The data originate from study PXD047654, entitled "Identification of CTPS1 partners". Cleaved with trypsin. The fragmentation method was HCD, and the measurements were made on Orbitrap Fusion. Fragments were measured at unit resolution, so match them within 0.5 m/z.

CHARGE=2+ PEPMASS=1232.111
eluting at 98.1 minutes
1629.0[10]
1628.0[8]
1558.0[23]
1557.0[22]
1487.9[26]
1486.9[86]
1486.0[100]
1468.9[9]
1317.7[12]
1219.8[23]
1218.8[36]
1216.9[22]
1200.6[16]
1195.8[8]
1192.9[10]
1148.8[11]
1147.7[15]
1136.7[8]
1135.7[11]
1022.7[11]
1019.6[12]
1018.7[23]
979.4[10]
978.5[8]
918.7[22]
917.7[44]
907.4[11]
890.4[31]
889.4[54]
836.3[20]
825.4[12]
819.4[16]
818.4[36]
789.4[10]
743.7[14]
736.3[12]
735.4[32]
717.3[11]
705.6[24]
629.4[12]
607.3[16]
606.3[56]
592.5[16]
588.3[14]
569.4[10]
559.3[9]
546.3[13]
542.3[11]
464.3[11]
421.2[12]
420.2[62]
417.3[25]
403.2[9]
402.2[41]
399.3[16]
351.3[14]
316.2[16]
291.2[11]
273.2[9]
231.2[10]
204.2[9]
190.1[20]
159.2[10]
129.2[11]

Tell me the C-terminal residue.
K (lysine).

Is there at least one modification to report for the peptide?
Yes, the peptide has acetylation on the N-terminus and oxidation on M1.

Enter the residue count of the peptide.
It has 22 residues.

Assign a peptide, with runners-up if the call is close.
- (+42.01)-M(+15.99)TEWETAAPAVAETPDIKLFGK, probability 99%

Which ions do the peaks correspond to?
204.2 -> y2 +GK; 351.3 -> y3 +F; 464.3 -> y4 +L; 592.5 -> y5 +K; 705.6 -> y6 +I; 917.7 -> y8 +PD; 1018.7 -> y9 +T; 1147.7 -> y10 +E; 1218.8 -> y11 +A; 1317.7 -> y12 +V; 1486.0 -> y14 +PA; 743.7 -> y14²⁺; 1557.0 -> y15 +A; 1628.0 -> y16 +A; 1022.7 -> y19²⁺ +WET; 190.1 -> b1 +(+42.01)-M(+15.99); 291.2 -> b2 +T; 420.2 -> b3 +E; 606.3 -> b4 +W; 735.4 -> b5 +E; 836.3 -> b6 +T; 907.4 -> b7 +A; 978.5 -> b8 +A; 129.2 -> y1-H2O; 1468.9 -> y14-NH3; 273.2 -> b2-H2O; 402.2 -> b3-H2O; 588.3 -> b4-H2O; 717.3 -> b5-H2O; 818.4 -> b6-H2O; 889.4 -> b7-H2O; 159.2 -> imm W; 403.2 -> b3-H2O 13C; 421.2 -> b3 13C; 607.3 -> b4 13C; 736.3 -> b5 13C; 819.4 -> b6-H2O 13C; 890.4 -> b7-H2O 13C; 918.7 -> y8 13C; 1019.6 -> y9 13C; 1148.8 -> y10 13C; 1219.8 -> y11 13C; 1486.9 -> y14 13C; 1558.0 -> y15 13C; 1629.0 -> y16 13C

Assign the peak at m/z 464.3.
The ion y4 gives the peak at m/z 464.3; it corresponds to the last 4 residues (LFGK), charge 1+.

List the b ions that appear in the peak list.
b1, b2, b3, b4, b5, b6, b7 and b8.

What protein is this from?
Small ribosomal subunit protein uS7 (RPS5, P46782), residues 1 to 22.